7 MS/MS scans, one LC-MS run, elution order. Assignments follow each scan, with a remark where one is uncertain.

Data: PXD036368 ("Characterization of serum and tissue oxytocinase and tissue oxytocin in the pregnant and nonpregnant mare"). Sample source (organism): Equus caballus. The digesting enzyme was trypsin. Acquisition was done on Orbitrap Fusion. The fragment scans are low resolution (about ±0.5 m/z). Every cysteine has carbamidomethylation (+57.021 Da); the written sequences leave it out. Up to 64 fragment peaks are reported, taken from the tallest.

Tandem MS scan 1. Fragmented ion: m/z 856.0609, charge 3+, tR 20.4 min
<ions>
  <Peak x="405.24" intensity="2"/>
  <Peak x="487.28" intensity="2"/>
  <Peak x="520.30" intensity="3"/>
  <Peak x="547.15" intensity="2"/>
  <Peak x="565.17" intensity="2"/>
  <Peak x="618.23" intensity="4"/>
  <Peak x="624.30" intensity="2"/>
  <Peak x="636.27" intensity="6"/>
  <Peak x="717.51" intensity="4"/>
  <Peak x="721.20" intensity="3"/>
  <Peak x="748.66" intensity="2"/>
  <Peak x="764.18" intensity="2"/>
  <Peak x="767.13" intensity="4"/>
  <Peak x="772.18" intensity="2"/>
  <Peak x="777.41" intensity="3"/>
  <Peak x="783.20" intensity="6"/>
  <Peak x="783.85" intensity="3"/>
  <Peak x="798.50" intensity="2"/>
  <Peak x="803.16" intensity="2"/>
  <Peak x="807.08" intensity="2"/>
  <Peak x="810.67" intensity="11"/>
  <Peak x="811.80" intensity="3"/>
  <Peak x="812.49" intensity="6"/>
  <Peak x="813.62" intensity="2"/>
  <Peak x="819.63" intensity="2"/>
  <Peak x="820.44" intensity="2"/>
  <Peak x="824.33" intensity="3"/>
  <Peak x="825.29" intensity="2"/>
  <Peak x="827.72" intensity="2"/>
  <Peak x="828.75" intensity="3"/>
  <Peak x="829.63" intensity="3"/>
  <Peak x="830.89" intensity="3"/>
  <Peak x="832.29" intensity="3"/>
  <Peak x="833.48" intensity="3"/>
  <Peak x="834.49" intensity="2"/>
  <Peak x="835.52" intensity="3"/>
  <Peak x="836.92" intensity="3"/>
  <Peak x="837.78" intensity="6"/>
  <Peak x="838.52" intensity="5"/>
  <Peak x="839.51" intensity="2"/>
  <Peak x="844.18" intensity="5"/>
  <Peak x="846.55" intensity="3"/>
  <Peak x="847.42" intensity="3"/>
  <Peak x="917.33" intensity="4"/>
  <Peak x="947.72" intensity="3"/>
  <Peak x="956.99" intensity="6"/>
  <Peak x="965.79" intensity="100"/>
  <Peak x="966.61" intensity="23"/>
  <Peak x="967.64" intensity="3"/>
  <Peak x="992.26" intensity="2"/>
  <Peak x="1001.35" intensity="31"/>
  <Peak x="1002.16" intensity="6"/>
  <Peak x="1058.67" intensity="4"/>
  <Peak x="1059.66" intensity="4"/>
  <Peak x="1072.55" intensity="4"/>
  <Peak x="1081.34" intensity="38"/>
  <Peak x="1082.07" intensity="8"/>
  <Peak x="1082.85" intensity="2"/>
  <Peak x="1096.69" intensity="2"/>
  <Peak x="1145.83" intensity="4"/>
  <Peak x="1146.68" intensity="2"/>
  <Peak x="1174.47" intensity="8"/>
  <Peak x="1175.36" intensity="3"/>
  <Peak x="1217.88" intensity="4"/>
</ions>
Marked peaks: no assignments
Assignment: unassigned

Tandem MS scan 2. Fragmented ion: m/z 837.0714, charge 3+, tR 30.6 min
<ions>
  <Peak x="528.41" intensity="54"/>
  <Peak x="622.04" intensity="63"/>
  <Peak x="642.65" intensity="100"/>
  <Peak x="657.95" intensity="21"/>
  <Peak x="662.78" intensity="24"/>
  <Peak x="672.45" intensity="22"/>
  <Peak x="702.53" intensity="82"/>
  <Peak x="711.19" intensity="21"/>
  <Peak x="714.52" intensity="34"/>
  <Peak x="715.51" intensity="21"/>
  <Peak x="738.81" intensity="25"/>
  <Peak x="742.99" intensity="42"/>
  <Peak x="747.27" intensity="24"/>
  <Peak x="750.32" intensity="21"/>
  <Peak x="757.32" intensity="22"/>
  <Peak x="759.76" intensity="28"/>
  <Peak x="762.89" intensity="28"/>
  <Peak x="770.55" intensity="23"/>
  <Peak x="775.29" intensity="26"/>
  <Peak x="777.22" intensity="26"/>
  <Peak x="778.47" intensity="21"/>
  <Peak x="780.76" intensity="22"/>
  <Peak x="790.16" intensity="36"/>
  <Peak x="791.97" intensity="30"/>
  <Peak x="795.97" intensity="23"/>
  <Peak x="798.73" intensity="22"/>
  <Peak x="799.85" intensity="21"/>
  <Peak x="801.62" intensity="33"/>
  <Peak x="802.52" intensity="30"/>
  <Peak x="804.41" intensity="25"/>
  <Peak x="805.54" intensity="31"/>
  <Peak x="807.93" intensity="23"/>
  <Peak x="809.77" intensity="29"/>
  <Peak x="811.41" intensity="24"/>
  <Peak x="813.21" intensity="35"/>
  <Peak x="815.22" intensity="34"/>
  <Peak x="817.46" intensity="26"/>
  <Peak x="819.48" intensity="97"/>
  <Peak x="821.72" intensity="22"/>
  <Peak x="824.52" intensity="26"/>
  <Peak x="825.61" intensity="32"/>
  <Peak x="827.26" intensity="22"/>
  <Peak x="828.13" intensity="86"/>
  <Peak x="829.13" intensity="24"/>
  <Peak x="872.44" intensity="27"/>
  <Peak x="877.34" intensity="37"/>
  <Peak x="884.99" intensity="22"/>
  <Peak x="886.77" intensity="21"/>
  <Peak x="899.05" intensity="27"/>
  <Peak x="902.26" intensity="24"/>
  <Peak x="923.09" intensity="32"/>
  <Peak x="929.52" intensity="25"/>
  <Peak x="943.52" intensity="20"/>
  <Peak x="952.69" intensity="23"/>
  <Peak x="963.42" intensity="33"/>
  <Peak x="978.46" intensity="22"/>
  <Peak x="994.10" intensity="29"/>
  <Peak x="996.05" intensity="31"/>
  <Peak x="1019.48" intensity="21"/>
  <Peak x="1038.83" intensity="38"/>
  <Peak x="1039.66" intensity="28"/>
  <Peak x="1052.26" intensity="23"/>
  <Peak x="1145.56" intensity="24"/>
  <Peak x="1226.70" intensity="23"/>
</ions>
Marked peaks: no assignments
Assignment: unassigned

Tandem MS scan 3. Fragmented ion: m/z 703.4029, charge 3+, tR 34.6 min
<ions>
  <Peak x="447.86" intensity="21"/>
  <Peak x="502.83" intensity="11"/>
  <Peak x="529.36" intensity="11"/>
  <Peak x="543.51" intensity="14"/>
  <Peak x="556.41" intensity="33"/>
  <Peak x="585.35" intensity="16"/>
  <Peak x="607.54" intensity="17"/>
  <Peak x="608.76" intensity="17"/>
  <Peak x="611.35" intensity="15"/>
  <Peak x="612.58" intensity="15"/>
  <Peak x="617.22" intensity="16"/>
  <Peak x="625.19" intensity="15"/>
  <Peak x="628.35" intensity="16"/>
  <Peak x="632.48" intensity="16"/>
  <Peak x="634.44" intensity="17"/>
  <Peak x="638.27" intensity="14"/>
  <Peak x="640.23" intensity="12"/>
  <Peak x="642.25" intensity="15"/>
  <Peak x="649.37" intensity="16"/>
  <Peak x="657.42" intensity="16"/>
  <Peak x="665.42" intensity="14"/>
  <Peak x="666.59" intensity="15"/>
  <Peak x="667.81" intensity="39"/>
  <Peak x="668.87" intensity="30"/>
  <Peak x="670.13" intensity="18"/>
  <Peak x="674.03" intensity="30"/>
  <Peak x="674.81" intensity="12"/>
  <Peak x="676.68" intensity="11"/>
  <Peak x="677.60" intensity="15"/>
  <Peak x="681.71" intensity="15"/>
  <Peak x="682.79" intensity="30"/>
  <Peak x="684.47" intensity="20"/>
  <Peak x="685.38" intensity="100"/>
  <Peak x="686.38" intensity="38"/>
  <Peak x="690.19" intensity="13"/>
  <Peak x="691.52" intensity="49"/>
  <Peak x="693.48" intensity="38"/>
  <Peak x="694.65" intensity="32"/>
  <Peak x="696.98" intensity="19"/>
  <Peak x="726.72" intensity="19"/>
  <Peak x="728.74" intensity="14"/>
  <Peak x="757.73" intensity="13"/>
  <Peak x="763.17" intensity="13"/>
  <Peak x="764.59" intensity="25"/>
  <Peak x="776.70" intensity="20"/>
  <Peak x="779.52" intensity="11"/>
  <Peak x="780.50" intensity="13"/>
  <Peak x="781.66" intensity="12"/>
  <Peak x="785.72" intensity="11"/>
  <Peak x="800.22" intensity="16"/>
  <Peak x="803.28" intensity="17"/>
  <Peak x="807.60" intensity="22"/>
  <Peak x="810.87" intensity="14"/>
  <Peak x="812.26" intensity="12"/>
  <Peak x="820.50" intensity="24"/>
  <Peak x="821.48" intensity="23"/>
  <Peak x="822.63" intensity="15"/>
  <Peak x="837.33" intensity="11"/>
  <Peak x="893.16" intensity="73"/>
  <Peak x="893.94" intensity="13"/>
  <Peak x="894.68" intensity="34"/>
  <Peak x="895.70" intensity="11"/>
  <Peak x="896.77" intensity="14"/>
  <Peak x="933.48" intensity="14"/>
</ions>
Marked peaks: no assignments
Assignment: unknown

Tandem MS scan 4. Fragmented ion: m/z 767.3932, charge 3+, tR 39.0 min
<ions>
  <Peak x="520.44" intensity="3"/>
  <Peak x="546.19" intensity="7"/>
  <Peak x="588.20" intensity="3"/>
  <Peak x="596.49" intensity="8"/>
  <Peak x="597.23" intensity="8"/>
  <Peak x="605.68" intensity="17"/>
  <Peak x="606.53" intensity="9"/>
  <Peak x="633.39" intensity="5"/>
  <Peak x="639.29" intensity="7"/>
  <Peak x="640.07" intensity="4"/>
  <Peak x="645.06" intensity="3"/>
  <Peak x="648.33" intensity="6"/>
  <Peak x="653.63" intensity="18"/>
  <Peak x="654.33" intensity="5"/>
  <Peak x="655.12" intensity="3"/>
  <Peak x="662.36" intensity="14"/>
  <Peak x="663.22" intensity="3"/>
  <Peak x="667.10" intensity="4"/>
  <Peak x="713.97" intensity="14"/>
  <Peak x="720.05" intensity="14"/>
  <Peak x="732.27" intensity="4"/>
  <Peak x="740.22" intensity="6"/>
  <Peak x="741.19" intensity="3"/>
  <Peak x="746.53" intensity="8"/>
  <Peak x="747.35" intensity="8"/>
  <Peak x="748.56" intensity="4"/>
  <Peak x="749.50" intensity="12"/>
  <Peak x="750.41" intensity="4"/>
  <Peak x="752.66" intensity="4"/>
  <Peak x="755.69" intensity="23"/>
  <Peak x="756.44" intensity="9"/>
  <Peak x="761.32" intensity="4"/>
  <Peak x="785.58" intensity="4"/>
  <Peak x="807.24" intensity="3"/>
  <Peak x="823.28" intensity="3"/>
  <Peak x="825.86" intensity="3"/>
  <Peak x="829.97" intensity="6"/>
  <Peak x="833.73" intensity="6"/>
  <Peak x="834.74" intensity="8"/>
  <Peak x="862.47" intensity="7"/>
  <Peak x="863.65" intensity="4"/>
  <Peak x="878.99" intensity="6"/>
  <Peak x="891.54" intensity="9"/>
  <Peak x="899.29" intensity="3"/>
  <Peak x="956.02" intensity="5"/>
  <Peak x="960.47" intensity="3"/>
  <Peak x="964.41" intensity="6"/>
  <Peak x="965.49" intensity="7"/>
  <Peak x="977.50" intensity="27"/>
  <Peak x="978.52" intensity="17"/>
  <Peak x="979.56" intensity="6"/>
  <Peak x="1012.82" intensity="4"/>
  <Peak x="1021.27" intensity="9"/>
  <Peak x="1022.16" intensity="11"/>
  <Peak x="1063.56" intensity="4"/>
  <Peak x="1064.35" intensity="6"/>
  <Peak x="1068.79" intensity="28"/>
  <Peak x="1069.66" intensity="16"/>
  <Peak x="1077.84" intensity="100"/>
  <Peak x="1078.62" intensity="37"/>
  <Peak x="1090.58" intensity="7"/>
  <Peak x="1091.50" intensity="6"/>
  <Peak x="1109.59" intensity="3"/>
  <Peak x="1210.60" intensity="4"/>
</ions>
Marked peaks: no assignments
Assignment: unidentified

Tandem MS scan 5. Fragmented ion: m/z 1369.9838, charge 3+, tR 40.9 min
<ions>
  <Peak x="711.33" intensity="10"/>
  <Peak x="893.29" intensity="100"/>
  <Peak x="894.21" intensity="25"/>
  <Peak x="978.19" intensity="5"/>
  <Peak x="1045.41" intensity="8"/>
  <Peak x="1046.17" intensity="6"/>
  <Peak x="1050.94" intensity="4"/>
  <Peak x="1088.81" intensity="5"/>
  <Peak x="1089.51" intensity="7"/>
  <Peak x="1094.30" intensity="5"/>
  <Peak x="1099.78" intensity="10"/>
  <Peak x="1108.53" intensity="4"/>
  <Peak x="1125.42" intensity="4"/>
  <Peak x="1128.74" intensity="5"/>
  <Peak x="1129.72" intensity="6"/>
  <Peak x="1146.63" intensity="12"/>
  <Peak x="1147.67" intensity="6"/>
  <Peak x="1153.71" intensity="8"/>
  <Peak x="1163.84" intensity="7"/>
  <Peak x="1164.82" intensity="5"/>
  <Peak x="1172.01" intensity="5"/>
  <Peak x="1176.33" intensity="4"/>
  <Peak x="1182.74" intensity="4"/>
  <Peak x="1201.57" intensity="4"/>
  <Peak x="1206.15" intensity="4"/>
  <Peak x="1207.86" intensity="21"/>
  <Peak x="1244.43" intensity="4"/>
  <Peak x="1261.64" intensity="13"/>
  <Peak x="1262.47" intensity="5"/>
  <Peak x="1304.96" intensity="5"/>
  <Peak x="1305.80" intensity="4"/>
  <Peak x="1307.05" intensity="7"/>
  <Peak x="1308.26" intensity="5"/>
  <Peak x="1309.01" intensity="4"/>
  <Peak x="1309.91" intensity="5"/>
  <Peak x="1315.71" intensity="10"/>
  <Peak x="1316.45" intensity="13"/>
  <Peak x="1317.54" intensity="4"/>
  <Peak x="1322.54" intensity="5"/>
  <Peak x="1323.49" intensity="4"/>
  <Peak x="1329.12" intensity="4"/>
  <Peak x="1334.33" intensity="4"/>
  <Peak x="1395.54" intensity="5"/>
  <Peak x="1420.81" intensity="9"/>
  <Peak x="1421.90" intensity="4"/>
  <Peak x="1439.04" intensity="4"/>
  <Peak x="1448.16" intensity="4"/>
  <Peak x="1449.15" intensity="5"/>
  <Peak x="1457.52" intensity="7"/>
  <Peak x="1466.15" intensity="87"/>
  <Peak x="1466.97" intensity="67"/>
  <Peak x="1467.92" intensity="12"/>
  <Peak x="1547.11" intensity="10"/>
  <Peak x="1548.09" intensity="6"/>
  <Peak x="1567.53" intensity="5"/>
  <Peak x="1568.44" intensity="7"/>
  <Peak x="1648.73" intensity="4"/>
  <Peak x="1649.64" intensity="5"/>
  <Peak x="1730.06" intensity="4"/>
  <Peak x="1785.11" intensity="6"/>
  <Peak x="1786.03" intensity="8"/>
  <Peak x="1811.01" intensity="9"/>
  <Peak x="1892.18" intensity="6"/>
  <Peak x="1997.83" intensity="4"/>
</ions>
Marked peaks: no assignments
Assignment: no reliable match

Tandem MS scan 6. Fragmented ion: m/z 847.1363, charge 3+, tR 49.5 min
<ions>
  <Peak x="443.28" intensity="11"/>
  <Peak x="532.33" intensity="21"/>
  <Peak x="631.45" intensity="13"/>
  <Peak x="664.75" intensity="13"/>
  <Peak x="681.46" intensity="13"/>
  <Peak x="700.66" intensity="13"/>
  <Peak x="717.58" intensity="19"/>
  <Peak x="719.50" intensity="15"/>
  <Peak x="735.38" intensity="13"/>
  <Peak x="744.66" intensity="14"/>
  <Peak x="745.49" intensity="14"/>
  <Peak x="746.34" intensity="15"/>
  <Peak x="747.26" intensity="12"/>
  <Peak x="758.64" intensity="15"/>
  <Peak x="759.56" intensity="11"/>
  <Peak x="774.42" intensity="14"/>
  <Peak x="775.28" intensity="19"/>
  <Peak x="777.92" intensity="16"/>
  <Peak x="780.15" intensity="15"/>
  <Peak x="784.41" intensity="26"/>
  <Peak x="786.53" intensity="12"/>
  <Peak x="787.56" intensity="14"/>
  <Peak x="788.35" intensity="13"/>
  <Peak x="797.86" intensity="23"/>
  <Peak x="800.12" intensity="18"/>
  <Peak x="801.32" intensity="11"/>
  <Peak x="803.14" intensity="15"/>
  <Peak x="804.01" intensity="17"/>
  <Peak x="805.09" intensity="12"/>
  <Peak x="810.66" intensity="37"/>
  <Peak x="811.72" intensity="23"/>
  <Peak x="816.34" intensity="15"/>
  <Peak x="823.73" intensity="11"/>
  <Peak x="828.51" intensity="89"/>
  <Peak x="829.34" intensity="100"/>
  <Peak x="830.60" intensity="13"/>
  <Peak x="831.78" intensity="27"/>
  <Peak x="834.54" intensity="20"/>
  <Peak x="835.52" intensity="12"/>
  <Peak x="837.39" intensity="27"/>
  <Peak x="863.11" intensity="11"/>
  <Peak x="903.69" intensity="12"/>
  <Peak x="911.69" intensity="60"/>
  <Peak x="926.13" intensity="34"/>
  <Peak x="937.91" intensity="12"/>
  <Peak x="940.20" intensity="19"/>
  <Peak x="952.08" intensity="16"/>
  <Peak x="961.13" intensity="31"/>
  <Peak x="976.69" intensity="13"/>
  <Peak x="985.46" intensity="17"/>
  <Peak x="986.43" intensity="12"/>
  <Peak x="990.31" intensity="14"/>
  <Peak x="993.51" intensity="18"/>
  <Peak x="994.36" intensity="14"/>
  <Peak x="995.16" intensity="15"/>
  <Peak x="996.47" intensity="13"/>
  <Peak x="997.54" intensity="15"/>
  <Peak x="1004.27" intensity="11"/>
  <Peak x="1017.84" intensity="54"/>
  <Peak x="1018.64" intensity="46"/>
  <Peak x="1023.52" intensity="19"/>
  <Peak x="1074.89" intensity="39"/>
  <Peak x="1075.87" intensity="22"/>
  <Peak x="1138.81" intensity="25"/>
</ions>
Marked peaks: no assignments
Assignment: not identified

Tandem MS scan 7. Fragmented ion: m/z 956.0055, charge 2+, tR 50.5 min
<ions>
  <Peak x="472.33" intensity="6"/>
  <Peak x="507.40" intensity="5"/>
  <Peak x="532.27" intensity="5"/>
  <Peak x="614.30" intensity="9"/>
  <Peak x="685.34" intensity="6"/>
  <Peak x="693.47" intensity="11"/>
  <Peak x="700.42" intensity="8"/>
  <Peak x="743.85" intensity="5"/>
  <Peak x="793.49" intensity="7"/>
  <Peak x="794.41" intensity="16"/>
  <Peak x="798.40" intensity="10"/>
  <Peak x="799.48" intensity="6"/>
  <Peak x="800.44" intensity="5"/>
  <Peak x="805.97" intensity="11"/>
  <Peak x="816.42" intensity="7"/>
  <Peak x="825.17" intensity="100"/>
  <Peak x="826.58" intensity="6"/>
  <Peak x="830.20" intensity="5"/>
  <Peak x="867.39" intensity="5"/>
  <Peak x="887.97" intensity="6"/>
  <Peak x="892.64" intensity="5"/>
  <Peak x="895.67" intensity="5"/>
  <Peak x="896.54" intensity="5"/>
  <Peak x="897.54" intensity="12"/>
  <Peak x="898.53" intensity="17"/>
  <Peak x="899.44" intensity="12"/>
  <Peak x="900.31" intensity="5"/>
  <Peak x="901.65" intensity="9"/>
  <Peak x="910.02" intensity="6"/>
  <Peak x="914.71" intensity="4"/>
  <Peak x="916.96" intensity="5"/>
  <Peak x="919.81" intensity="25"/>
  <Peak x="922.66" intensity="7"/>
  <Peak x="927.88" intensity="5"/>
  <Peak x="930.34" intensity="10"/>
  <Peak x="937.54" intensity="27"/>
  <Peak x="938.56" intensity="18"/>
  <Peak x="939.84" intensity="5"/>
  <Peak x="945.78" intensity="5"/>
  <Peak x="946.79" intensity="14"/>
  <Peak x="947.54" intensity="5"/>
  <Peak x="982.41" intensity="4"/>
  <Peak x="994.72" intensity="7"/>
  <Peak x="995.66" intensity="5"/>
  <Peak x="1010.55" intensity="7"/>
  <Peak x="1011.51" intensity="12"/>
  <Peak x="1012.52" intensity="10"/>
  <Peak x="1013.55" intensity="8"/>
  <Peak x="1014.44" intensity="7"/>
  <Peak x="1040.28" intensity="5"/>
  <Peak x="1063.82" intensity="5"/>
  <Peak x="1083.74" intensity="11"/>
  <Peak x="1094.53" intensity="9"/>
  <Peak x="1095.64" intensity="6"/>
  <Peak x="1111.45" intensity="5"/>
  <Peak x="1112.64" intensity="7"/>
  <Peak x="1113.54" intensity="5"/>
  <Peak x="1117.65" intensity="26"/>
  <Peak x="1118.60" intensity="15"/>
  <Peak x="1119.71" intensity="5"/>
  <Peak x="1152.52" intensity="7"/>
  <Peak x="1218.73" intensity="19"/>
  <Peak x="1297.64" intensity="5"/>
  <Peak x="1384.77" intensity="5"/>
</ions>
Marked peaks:
507.40,b4
693.47,b5
793.49,y7
794.41,b6
825.17,y14^2
897.54,y15-H2O^2
946.79,precursor-H2O^2
1117.65,y10
1118.60,b9
1119.71,b9 isotope
1218.73,y11
Assignment: VYPFWTPNIPLSSYVK, 70%